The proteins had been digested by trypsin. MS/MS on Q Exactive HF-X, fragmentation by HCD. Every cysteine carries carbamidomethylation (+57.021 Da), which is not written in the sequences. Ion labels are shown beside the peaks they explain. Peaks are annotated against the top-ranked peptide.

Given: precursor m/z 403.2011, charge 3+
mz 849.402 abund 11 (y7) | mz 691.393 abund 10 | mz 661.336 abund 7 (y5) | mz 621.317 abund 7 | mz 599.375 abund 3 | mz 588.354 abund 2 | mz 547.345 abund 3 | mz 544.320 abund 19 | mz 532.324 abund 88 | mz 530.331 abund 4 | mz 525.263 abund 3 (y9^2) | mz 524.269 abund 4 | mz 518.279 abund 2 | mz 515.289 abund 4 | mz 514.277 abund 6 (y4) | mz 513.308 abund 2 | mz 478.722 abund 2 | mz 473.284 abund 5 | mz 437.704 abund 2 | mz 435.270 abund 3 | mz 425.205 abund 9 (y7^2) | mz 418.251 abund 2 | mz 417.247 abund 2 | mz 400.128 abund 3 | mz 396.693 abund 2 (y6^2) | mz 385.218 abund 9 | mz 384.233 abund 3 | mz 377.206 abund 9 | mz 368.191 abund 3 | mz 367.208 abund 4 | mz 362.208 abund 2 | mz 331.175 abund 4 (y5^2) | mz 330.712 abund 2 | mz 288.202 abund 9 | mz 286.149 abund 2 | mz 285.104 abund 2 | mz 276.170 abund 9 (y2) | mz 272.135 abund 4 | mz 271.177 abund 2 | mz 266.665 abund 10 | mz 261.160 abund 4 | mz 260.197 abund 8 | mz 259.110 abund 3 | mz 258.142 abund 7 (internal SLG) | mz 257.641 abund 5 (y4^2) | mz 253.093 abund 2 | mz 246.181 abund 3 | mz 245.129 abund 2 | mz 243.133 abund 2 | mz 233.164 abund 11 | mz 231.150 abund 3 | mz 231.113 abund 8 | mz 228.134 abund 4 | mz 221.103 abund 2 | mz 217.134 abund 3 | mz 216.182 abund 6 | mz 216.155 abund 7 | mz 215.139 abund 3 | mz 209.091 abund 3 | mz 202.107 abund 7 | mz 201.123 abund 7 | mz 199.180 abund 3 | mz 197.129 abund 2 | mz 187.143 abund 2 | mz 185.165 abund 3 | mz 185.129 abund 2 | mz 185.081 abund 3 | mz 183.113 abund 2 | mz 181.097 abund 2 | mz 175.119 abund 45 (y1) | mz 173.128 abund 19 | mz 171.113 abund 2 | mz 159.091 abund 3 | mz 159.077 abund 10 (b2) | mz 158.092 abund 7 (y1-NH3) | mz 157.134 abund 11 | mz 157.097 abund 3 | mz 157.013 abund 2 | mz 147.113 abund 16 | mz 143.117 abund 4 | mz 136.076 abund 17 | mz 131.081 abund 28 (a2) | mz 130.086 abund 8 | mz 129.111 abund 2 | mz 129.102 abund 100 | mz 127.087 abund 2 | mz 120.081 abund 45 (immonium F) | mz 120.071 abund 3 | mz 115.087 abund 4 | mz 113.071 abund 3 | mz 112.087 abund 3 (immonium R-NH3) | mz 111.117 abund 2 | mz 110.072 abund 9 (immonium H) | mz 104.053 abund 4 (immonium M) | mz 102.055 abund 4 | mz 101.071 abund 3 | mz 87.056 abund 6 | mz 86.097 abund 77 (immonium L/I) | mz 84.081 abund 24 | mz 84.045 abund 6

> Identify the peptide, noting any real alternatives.
SASLGMFHTTR
Chance of being right: 99%

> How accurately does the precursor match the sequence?
Error in ppm: -0.1 (calculated m/z 403.2011).

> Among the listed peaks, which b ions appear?
b2.

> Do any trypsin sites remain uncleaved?
Zero missed sites.

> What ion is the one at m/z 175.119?
mz=175.119; ion=y1; description=the last residue (R), charge 1+